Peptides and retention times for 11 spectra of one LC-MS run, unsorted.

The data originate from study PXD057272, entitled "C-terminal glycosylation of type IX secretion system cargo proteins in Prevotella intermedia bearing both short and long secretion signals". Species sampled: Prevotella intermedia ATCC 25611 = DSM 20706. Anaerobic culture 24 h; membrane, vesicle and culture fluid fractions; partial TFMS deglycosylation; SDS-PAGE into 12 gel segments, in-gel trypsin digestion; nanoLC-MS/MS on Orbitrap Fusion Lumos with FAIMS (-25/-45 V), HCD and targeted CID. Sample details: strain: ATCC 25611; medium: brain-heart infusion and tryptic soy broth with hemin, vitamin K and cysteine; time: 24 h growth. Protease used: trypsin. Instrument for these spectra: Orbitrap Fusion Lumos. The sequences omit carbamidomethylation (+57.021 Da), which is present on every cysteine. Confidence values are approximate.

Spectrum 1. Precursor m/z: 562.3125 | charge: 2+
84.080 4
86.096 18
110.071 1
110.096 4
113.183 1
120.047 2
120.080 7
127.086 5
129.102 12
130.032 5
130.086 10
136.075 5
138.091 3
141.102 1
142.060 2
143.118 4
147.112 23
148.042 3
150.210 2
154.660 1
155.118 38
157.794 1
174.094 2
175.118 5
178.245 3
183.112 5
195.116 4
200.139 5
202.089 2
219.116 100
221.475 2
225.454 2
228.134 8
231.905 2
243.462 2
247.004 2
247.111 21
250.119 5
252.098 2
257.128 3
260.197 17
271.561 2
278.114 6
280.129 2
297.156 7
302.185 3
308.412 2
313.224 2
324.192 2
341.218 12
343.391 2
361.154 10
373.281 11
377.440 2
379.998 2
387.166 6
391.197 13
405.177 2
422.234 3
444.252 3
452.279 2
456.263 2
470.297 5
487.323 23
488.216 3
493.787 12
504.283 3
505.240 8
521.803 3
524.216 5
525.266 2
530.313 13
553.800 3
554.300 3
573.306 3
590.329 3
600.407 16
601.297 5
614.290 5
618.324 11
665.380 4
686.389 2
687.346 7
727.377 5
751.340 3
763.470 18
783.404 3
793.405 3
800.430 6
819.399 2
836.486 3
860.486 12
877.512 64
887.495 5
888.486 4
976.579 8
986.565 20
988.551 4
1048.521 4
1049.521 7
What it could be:
  M[Oxidation]VNYLNLLK (secure, 99%)
Assignments: 147.11 -> y1 +K, 260.20 -> y2 +L, 373.28 -> y3 +L, 487.32 -> y4 +N, 600.41 -> y5 +L, 763.47 -> y6 +Y, 877.51 -> y7 +N, 976.58 -> y8 +V, 247.11 -> b2 +M[Oxidation]V, 361.15 -> b3 +N, 524.22 -> b4 +Y, 751.34 -> b6 +LN, 129.10 -> y1-H2O, 130.09 -> y1-NH3, 470.30 -> y4-NH3, 860.49 -> y7-NH3, 183.11 -> b2-CH4SO, 297.16 -> b3-CH4SO, 573.31 -> b5-CH4SO, 687.35 -> b6-CH4SO, 800.43 -> b7-CH4SO, 120.05 -> a1, 219.12 -> a2, 530.31 -> prec-CH4SO++, 553.80 -> prec-NH3++, 200.14 -> internal LN-CO, 228.13 -> internal LN, 250.12 -> internal NY-CO, 278.11 -> internal NY, 341.22 -> internal LNL, 391.20 -> internal NYL, 504.28 -> internal YLNL, 505.24 -> internal NYLN, 84.08 -> immonium K-NH3, 86.10 -> immonium L/I, 136.08 -> immonium Y, 554.30 -> prec-NH3++ M+1
Retention time: 43.1 min

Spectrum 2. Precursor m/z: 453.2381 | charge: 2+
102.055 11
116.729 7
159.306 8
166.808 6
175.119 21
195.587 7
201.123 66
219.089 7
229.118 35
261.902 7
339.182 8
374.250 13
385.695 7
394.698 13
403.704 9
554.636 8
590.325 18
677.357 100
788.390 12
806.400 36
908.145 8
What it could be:
  VESSEAKR (secure, 99%)
Assignments: 175.12 -> y1 +R, 374.25 -> y3 +AK, 590.33 -> y5 +SE, 677.36 -> y6 +S, 339.18 -> y6++, 806.40 -> y7 +E, 403.70 -> y7++, 229.12 -> b2 +VE, 788.39 -> y7-H2O, 394.70 -> y7-H2O++, 201.12 -> a2, 102.06 -> immonium E
Retention time: 16.5 min

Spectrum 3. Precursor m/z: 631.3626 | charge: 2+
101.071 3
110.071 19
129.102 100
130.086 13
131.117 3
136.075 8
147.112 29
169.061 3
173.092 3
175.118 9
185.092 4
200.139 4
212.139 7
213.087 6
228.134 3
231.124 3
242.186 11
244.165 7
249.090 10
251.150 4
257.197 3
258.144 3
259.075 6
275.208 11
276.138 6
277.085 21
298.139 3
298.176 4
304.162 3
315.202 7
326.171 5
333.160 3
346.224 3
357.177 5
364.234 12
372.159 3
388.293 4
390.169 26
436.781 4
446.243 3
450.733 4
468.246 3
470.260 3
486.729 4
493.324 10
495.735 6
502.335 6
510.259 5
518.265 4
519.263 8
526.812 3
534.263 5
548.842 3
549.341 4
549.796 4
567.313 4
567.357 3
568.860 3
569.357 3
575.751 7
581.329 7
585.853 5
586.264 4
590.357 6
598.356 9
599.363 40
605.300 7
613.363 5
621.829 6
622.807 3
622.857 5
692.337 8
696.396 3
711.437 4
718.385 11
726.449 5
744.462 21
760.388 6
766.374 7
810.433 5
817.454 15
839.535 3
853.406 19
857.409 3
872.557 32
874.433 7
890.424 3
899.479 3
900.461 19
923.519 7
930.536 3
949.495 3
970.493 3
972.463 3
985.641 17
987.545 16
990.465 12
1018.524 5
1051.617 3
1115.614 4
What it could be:
  M[Oxidation]EIKIENLKK (secure, 99%)
Assignments: 147.11 -> y1 +K, 275.21 -> y2 +K, 388.29 -> y3 +L, 502.34 -> y4 +N, 744.46 -> y6 +IE, 872.56 -> y7 +K, 436.78 -> y7++, 985.64 -> y8 +I, 493.32 -> y8++, 277.09 -> b2 +M[Oxidation]E, 390.17 -> b3 +I, 518.27 -> b4 +K, 760.39 -> b6 +IE, 874.43 -> b7 +N, 1115.61 -> b9 +LK, 129.10 -> y1-H2O, 130.09 -> y1-NH3, 257.20 -> y2-H2O, 613.36 -> y5-H2O, 726.45 -> y6-H2O, 548.84 -> y9-H2O++, 213.09 -> b2-CH4SO, 259.08 -> b2-H2O, 326.17 -> b3-CH4SO, 372.16 -> b3-H2O, 696.40 -> b6-CH4SO, 810.43 -> b7-CH4SO, 857.41 -> b7-NH3, 923.52 -> b8-CH4SO, 970.49 -> b8-NH3, 1051.62 -> b9-CH4SO, 549.80 -> b9-NH3++, 249.09 -> a2, 599.36 -> prec-CH4SO++, 357.18 -> internal IEN, 470.26 -> internal IENL, 549.34 -> y9-H2O++ M+1
Apparently also in the isolation window: M[Oxidation]KGIVLAGGSGTR (2+, m/z 631.85): 175.12 -> y1, 276.14 -> b2, 333.16 -> b3, 446.24 -> b4, 534.26 -> y6, 605.30 -> y7, 718.39 -> y8, 817.45 -> y9, 930.54 -> y10
Retention time: 23.4 min

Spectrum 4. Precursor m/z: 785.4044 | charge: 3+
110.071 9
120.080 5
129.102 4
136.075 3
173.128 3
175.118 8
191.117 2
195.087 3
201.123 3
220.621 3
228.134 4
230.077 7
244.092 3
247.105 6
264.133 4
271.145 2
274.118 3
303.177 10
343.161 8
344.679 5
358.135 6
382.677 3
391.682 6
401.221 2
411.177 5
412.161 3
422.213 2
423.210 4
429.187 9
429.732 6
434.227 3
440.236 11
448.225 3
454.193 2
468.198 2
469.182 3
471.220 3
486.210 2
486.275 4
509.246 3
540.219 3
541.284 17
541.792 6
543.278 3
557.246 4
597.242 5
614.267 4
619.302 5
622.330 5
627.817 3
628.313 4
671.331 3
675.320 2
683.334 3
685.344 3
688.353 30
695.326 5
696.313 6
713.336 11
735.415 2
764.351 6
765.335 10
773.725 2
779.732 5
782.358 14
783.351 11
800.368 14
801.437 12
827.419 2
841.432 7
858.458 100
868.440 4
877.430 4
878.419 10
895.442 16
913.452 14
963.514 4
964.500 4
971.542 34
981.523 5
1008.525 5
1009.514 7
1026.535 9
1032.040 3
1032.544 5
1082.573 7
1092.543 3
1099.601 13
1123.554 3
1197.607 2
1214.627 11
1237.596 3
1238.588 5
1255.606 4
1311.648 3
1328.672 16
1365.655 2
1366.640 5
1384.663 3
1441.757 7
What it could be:
  QYHGAGVSILNDQIGLFTHQR (secure, 99%)
Assignments: 175.12 -> y1 +R, 303.18 -> y2 +Q, 440.24 -> y3 +H, 220.62 -> y3++, 541.28 -> y4 +T, 271.15 -> y4++, 688.35 -> y5 +F, 344.68 -> y5++, 801.44 -> y6 +L, 401.22 -> y6++, 858.46 -> y7 +G, 429.73 -> y7++, 971.54 -> y8 +I, 486.28 -> y8++, 1099.60 -> y9 +Q, 1214.63 -> y10 +D, 1328.67 -> y11 +N, 1441.76 -> y12 +L, 963.51 -> y18++, 1032.04 -> y19++ +H, 429.19 -> b3 +QYH, 486.21 -> b4 +G, 557.25 -> b5 +A, 614.27 -> b6 +G, 713.34 -> b7 +V, 800.37 -> b8 +S, 913.45 -> b9 +I, 1026.54 -> b10 +L, 1255.61 -> b12 +ND, 628.31 -> b12++, 423.21 -> y3-NH3, 671.33 -> y5-NH3, 841.43 -> y7-NH3, 1082.57 -> y9-NH3, 541.79 -> y9-NH3++, 1197.61 -> y10-NH3, 1311.65 -> y11-NH3, 274.12 -> b2-H2O, 411.18 -> b3-H2O, 412.16 -> b3-NH3, 468.20 -> b4-H2O, 469.18 -> b4-NH3, 540.22 -> b5-NH3, 597.24 -> b6-NH3, 695.33 -> b7-H2O, 696.31 -> b7-NH3, 782.36 -> b8-H2O, 391.68 -> b8-H2O++, 895.44 -> b9-H2O, 448.23 -> b9-H2O++, 1008.53 -> b10-H2O, 1009.51 -> b10-NH3, 1123.55 -> b11-NH3, 1237.60 -> b12-H2O, 1238.59 -> b12-NH3, 619.30 -> b12-H2O++, 1365.66 -> b13-H2O, 1366.64 -> b13-NH3, 683.33 -> b13-H2O++, 264.13 -> a2, 685.34 -> a7, 779.73 -> prec-NH3+++, 173.13 -> internal SI-CO, 195.09 -> internal HG, 201.12 -> internal SI, 228.13 -> internal LN, 230.08 -> internal ND, 244.09 -> internal DQ, 343.16 -> internal LND, 358.14 -> internal NDQ, 471.22 -> internal LNDQ, 110.07 -> immonium H, 120.08 -> immonium F, 136.08 -> immonium Y, 1032.54 -> y19++ M+1
Retention time: 41.0 min

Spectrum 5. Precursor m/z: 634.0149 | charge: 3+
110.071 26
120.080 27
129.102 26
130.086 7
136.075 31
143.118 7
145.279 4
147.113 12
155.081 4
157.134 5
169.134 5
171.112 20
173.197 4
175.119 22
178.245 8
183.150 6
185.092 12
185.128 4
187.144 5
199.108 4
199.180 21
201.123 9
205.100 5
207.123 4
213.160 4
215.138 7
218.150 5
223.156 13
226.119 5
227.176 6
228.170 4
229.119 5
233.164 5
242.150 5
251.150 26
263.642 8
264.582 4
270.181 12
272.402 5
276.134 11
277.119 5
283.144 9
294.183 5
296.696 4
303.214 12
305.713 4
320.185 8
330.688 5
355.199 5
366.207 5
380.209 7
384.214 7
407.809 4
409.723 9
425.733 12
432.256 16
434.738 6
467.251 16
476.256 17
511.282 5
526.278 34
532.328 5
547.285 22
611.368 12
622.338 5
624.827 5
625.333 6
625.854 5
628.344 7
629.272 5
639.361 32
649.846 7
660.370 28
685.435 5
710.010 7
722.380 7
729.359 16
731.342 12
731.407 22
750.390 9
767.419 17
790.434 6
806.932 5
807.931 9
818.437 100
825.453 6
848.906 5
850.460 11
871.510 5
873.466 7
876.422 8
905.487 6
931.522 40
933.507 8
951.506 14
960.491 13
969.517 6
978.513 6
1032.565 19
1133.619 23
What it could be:
  HLFQLQTTLSAIDEKR (secure, 99%)
Assignments: 175.12 -> y1 +R, 303.21 -> y2 +K, 432.26 -> y3 +E, 547.29 -> y4 +D, 660.37 -> y5 +I, 330.69 -> y5++, 731.41 -> y6 +A, 366.21 -> y6++, 818.44 -> y7 +S, 409.72 -> y7++, 931.52 -> y8 +L, 1032.57 -> y9 +T, 1133.62 -> y10 +T, 825.45 -> y14++, 251.15 -> b2 +HL, 526.28 -> b4 +FQ, 263.64 -> b4++, 639.36 -> b5 +L, 320.19 -> b5++, 767.42 -> b6 +Q, 384.21 -> b6++, 434.74 -> b7++ +T, 969.52 -> b8 +T, 380.21 -> b3-H2O, 622.34 -> b5-NH3, 750.39 -> b6-NH3, 850.46 -> b7-H2O, 425.73 -> b7-H2O++, 951.51 -> b8-H2O, 476.26 -> b8-H2O++, 223.16 -> a2, 611.37 -> a5, 628.34 -> prec-NH3+++, 157.13 -> internal AI-CO, 185.13 -> internal AI, 187.14 -> internal TL-CO, 201.12 -> internal LS, 215.14 -> internal TL, 229.12 -> internal ID, 242.15 -> internal QL, 276.13 -> internal FQ, 110.07 -> immonium H, 120.08 -> immonium F
Retention time: 39.0 min

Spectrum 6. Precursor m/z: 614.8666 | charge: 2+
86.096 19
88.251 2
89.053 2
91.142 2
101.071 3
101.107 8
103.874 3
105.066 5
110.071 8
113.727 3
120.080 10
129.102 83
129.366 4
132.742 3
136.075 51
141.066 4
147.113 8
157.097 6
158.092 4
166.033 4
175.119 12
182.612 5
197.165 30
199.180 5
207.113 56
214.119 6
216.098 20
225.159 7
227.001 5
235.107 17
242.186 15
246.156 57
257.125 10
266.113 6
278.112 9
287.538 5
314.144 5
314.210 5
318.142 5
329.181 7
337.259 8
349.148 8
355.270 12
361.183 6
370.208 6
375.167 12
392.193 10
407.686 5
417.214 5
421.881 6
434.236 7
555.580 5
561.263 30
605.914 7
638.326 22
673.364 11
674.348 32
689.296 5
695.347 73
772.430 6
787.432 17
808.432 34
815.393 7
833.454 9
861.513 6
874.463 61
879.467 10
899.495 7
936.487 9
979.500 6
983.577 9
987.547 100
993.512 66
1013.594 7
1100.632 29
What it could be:
  KILSLIAEDAR (secure, 99%)
Assignments: 175.12 -> y1 +R, 246.16 -> y2 +A, 361.18 -> y3 +D, 561.26 -> y5 +AE, 674.35 -> y6 +I, 787.43 -> y7 +L, 874.46 -> y8 +S, 987.55 -> y9 +L, 1100.63 -> y10 +I, 242.19 -> b2 +KI, 355.27 -> b3 +L, 983.58 -> b9, 158.09 -> y1-NH3, 225.16 -> b2-NH3, 337.26 -> b3-H2O, 101.11 -> a1, 314.21 -> internal ILS, 86.10 -> immonium L/I
Retention time: 34.1 min

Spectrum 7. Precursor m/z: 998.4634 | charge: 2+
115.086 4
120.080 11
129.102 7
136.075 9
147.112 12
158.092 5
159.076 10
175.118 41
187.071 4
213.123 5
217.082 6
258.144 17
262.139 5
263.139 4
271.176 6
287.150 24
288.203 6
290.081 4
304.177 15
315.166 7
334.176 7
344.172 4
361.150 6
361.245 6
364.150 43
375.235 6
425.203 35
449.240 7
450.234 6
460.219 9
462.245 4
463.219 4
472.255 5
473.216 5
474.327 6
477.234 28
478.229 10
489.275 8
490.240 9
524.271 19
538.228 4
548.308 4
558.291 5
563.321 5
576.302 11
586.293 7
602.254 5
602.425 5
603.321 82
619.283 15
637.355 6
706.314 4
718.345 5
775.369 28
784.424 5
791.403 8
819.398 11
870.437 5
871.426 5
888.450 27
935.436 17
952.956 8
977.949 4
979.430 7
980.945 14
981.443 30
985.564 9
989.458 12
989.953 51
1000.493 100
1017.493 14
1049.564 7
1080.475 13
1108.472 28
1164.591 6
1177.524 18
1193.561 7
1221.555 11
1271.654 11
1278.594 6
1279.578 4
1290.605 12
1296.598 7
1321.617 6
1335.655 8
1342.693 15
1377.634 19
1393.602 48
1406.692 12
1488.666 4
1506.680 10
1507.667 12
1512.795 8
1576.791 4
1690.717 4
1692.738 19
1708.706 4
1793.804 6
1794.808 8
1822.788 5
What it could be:
  FRGEESLCEIGDNNSIR (secure, 99%)
Assignments: 175.12 -> y1 +R, 288.20 -> y2 +I, 375.24 -> y3 +S, 489.28 -> y4 +N, 603.32 -> y5 +N, 718.35 -> y6 +D, 775.37 -> y7 +G, 888.45 -> y8 +I, 1017.49 -> y9 +E, 1177.52 -> y10 +C, 1290.61 -> y11 +L, 1377.63 -> y12 +S, 1506.68 -> y13 +E, 1692.74 -> y15 +GE, 304.18 -> b2 +FR, 490.24 -> b4 +GE, 619.28 -> b5 +E, 706.31 -> b6 +S, 819.40 -> b7 +L, 979.43 -> b8 +C, 1108.47 -> b9 +E, 1221.56 -> b10 +I, 1393.60 -> b12 +GD, 1708.71 -> b15 +NNS, 158.09 -> y1-NH3, 271.18 -> y2-NH3, 472.26 -> y4-NH3, 586.29 -> y5-NH3, 870.44 -> y8-H2O, 871.43 -> y8-NH3, 1488.67 -> y13-H2O, 287.15 -> b2-NH3, 344.17 -> b3-NH3, 473.22 -> b4-NH3, 602.25 -> b5-NH3, 1690.72 -> b15-H2O, 462.25 -> a4, 791.40 -> a7, 1080.48 -> a9, 1193.56 -> a10, 989.46 -> prec-H2O++, 989.95 -> prec-NH3++, 159.08 -> internal GE-CO, 187.07 -> internal GE, 217.08 -> internal ES, 290.08 -> internal CE, 315.17 -> internal NSI, 120.08 -> immonium F
Retention time: 32.6 min

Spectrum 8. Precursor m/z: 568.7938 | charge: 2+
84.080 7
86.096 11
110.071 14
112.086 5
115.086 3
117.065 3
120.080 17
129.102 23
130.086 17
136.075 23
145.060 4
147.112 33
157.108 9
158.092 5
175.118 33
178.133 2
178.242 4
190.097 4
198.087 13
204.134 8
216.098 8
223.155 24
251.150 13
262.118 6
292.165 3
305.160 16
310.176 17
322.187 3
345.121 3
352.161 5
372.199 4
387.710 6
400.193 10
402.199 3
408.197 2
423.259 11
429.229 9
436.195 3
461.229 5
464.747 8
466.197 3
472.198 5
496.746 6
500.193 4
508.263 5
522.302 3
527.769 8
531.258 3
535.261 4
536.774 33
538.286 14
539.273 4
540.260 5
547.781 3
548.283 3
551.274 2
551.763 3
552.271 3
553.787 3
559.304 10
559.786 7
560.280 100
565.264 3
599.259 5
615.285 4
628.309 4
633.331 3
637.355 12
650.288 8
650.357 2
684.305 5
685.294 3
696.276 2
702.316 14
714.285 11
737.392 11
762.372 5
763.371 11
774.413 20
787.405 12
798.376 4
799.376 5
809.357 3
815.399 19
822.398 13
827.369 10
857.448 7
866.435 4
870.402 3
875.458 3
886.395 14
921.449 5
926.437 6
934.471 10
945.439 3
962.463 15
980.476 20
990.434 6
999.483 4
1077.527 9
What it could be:
  RNESQSIFR (secure, 99%)
Assignments: 175.12 -> y1 +R, 322.19 -> y2 +F, 522.30 -> y4 +SI, 650.36 -> y5 +Q, 737.39 -> y6 +S, 866.44 -> y7 +E, 980.48 -> y8 +N, 400.19 -> b3 +RNE, 615.29 -> b5 +SQ, 702.32 -> b6 +S, 815.40 -> b7 +I, 962.46 -> b8 +F, 157.11 -> y1-H2O, 158.09 -> y1-NH3, 305.16 -> y2-NH3, 633.33 -> y5-NH3, 684.31 -> b6-H2O, 685.29 -> b6-NH3, 798.38 -> b7-NH3, 945.44 -> b8-NH3, 372.20 -> a3, 787.41 -> a7, 934.47 -> a8, 559.79 -> prec-H2O++, 560.28 -> prec-NH3++, 86.10 -> immonium L/I, 112.09 -> immonium R-NH3, 120.08 -> immonium F
Apparently also in the isolation window: GSAM[Oxidation]HVDLYK (2+, m/z 568.77): 145.06 -> b2, 147.11 -> y1, 216.10 -> b3, 310.18 -> y2, 423.26 -> y3, 500.19 -> b5, 538.29 -> y4, 599.26 -> b6, 637.36 -> y5, 714.29 -> b7, 774.41 -> y6, 827.37 -> b8, 921.45 -> y7, 990.43 -> b9
Retention time: 22.8 min

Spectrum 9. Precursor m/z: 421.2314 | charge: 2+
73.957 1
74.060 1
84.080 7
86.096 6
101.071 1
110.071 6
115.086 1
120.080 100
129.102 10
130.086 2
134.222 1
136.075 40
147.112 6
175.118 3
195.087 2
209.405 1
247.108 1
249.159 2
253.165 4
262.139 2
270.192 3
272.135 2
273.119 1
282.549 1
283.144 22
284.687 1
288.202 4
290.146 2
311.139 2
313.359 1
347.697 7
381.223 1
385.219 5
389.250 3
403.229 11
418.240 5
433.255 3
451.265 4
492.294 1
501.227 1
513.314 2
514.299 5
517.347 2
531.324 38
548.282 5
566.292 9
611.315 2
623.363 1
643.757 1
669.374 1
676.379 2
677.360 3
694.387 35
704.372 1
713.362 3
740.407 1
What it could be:
  FAATYIR (secure, 98%)
Assignments: 175.12 -> y1 +R, 288.20 -> y2 +I, 451.27 -> y3 +Y, 694.39 -> y6 +AAT, 347.70 -> y6++, 290.15 -> b3 +FAA, 270.19 -> y2-H2O, 433.26 -> y3-H2O, 676.38 -> y6-H2O, 677.36 -> y6-NH3, 74.06 -> immonium T, 86.10 -> immonium L/I, 120.08 -> immonium F, 136.08 -> immonium Y
Retention time: 23.3 min

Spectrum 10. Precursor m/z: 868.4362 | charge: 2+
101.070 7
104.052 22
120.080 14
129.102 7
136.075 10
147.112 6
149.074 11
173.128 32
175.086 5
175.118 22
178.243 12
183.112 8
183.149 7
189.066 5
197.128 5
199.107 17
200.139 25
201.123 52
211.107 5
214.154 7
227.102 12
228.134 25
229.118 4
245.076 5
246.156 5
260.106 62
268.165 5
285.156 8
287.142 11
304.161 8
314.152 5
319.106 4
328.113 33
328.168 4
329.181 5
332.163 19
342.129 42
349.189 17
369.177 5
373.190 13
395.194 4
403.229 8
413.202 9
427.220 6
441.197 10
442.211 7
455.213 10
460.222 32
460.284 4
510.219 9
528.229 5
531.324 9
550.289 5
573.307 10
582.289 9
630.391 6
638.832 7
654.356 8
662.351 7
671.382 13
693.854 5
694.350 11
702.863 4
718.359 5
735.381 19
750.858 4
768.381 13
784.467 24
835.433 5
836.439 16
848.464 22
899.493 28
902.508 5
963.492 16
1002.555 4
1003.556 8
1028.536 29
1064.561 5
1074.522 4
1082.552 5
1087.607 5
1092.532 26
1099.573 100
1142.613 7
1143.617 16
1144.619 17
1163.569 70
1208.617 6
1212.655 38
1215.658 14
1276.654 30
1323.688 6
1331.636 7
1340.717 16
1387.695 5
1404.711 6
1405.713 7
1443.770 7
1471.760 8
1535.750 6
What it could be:
  SLMQIAEDLGM[Oxidation]KVER (secure, 99%)
Assignments: 175.12 -> y1 +R, 304.16 -> y2 +E, 403.23 -> y3 +V, 531.32 -> y4 +K, 735.38 -> y6 +GM[Oxidation], 848.46 -> y7 +L, 963.49 -> y8 +D, 1092.53 -> y9 +E, 1163.57 -> y10 +A, 582.29 -> y10++, 1276.65 -> y11 +I, 638.83 -> y11++, 1404.71 -> y12 +Q, 702.86 -> y12++, 1535.75 -> y13 +M, 768.38 -> y13++, 201.12 -> b2 +SL, 332.16 -> b3 +M, 460.22 -> b4 +Q, 573.31 -> b5 +I, 671.38 -> y6-CH4SO, 718.36 -> y6-NH3, 784.47 -> y7-CH4SO, 899.49 -> y8-CH4SO, 1028.54 -> y9-CH4SO, 1074.52 -> y9-H2O, 1099.57 -> y10-CH4SO, 550.29 -> y10-CH4SO++, 1212.66 -> y11-CH4SO, 1340.72 -> y12-CH4SO, 1387.70 -> y12-NH3, 693.85 -> y12-H2O++, 694.35 -> y12-NH3++, 1471.76 -> y13-CH4SO, 183.11 -> b2-H2O, 314.15 -> b3-H2O, 442.21 -> b4-H2O, 173.13 -> a2, 836.44 -> prec-CH4SO++, 373.19 -> internal LMQ, 101.07 -> immonium Q, 104.05 -> immonium M, 1405.71 -> y12 M+1
Retention time: 45.8 min

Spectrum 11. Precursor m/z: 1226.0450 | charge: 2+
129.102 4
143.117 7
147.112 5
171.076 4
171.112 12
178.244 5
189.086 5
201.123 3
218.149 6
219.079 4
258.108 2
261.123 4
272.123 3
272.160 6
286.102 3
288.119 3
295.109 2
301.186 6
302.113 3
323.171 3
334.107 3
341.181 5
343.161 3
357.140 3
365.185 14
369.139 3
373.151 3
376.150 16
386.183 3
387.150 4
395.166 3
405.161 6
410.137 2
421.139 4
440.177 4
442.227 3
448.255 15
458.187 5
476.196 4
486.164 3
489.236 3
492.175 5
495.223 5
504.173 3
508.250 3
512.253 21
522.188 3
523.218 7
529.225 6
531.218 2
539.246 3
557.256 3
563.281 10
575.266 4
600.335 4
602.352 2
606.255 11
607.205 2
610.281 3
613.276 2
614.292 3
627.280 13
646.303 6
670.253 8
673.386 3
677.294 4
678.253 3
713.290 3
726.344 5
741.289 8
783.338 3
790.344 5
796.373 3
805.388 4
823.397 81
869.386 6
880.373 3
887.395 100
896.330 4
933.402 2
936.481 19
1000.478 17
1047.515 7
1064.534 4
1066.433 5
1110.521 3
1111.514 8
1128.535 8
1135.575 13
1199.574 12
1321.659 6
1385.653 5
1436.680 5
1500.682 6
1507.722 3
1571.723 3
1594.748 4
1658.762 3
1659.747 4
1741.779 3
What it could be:
  AVTSTDAM[Oxidation]SADWAQLPYDFM[Oxidation]AK (secure, 99%)
Assignments: 147.11 -> y1 +K, 218.15 -> y2 +A, 365.19 -> y3 +M[Oxidation], 512.25 -> y4 +F, 627.28 -> y5 +D, 790.34 -> y6 +Y, 887.40 -> y7 +P, 1000.48 -> y8 +L, 1128.54 -> y9 +Q, 1199.57 -> y10 +A, 1385.65 -> y11 +W, 1500.68 -> y12 +D, 1571.72 -> y13 +A, 1658.76 -> y14 +S, 171.11 -> b2 +AV, 272.16 -> b3 +T, 575.27 -> b6 +STD, 646.30 -> b7 +A, 880.37 -> b9 +M[Oxidation]S, 1066.43 -> b11 +AD, 129.10 -> y1-H2O, 201.12 -> y2-NH3, 301.19 -> y3-CH4SO, 448.26 -> y4-CH4SO, 495.22 -> y4-NH3, 563.28 -> y5-CH4SO, 726.34 -> y6-CH4SO, 823.40 -> y7-CH4SO, 869.39 -> y7-H2O, 936.48 -> y8-CH4SO, 1064.53 -> y9-CH4SO, 1110.52 -> y9-H2O, 1111.51 -> y9-NH3, 1135.58 -> y10-CH4SO, 1321.66 -> y11-CH4SO, 1436.68 -> y12-CH4SO, 1507.72 -> y13-CH4SO, 1594.75 -> y14-CH4SO, 1741.78 -> y15-CH4SO, 341.18 -> b4-H2O, 442.23 -> b5-H2O, 557.26 -> b6-H2O, 933.40 -> b10-H2O, 143.12 -> a2, 171.08 -> internal TS-H2O, 189.09 -> internal TS, 219.08 -> internal AM[Oxidation], 261.12 -> internal PY, 288.12 -> internal TDA, 295.11 -> internal FM[Oxidation], 302.11 -> internal DW, 334.11 -> internal DAM[Oxidation], 373.15 -> internal ADW, 376.15 -> internal PYD, 386.18 -> internal WAQ, 405.16 -> internal TSTD, 410.14 -> internal DFM[Oxidation], 421.14 -> internal DAM[Oxidation]S, 489.24 -> internal LPYD, 523.22 -> internal PYDF, 670.25 -> internal PYDFM[Oxidation], 741.29 -> internal PYDFM[Oxidation]A
Retention time: 48.1 min